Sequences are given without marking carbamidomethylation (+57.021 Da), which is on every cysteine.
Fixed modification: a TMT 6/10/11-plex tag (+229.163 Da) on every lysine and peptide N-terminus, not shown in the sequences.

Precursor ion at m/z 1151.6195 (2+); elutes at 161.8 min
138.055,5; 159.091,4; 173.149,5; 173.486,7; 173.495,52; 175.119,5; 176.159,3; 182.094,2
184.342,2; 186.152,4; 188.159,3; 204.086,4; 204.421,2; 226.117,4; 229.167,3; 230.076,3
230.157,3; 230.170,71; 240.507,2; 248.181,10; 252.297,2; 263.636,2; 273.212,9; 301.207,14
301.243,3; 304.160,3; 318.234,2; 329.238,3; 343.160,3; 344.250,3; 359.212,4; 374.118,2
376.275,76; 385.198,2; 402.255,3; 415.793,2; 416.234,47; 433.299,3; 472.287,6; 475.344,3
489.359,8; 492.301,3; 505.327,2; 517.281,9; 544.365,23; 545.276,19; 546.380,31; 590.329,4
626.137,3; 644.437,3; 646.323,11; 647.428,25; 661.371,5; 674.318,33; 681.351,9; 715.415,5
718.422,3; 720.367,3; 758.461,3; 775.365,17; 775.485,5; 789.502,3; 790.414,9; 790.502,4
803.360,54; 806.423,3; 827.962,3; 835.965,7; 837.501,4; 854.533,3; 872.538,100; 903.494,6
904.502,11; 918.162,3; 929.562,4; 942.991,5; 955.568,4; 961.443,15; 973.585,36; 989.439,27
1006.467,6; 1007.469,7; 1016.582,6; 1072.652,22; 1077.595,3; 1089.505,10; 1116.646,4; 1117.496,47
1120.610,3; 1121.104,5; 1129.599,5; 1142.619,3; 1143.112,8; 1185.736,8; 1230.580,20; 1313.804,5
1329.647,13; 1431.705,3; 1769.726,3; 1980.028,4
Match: ADEEEWQIVTPQTGLK, 99%
Modifications: only the fixed ones
Molecular formula: C97[13C]8H166N22[15N]2O33
Theoretical neutral mass: 2301.2258 Da
Explained intensity: 69%
Bonds covered: 15 of 15
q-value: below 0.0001
Peak labels:
imm(W)	159.091
internal PQ	226.117
intact tag	230.170
a1	273.212
b1	301.207
internal DEE	374.118
y1	376.275
b2	416.234
y2	489.359
a3	517.281
b3	545.276
y3	546.380
a4	646.323
y4	647.428
b4	674.318
y5-NH3	758.461
a5	775.365
y5	775.485
b5	803.360
y6-H2O	854.533
y6	872.538
y7-H2O	955.568
a6	961.443
y7	973.585
b6	989.439
y8	1072.652
a7	1089.505
b7	1117.496
precursor-H2O^2	1142.619
precursor-NH3^2	1143.112
y9	1185.736
b8	1230.580
y10	1313.804
b9	1329.647
Apparently also in the isolation window: ATSTAELLVQGEEVVPAK/2 at m/z 1150.66, with b2 402.255, y3 544.365, b5 661.371, b6 790.414, b7 903.494, b8 1016.582

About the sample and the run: Taxonomy: Sus scrofa domesticus. Conditions of this sample: strain: Large White; material: myocardial tissue. The digestion used trypsin. Note that the data were acquired on Orbitrap Fusion with HCD fragmentation.